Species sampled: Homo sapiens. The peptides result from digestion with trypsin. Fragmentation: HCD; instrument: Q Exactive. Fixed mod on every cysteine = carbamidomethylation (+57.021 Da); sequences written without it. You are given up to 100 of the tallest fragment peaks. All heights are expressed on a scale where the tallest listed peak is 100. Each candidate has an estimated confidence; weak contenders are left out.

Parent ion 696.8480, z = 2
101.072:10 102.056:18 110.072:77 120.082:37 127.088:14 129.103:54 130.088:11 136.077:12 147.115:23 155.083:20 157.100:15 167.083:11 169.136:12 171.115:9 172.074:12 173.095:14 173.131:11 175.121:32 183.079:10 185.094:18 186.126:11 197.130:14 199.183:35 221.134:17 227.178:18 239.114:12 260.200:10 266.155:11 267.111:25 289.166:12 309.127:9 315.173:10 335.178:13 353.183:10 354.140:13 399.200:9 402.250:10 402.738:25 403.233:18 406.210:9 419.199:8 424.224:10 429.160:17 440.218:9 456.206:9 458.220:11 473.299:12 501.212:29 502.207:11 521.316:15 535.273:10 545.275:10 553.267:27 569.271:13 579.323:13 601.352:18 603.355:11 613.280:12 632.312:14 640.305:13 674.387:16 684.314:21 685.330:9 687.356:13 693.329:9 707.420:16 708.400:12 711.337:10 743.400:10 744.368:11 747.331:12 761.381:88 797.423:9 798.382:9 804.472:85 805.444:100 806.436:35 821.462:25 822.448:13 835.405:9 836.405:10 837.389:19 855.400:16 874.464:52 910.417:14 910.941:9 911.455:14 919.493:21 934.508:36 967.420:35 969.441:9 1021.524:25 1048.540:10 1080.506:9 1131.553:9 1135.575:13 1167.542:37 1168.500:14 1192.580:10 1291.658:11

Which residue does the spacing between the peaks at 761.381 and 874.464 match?
The difference is 113.083, which corresponds to leucine or isoleucine (L/I), residue mass 113.084.

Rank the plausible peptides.
EAGNFICQALNR [99%]

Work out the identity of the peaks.
y6 at 761.381, y7 at 874.464, imm F at 120.082, y1 at 175.121, b5-H2O at 501.212, y8 at 1021.524, a1 at 102.056, y5 at 601.352, a2 at 173.095, b6 at 632.312, b4-H2O at 354.140, y9 at 1135.575, y2 at 289.166, b5-NH3 at 502.207, y6-NH3 at 744.368, imm Q at 101.072, y3 at 402.250, b2-H2O at 183.079, y10 at 1192.580

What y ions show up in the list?
y1, y2, y3, y5, y6, y7, y8, y9 and y10.

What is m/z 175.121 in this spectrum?
The ion observed at m/z 175.121 is y1. It represents the last residue (R), charge 1+.

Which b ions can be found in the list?
b6.

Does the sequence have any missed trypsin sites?
Missed sites: 0.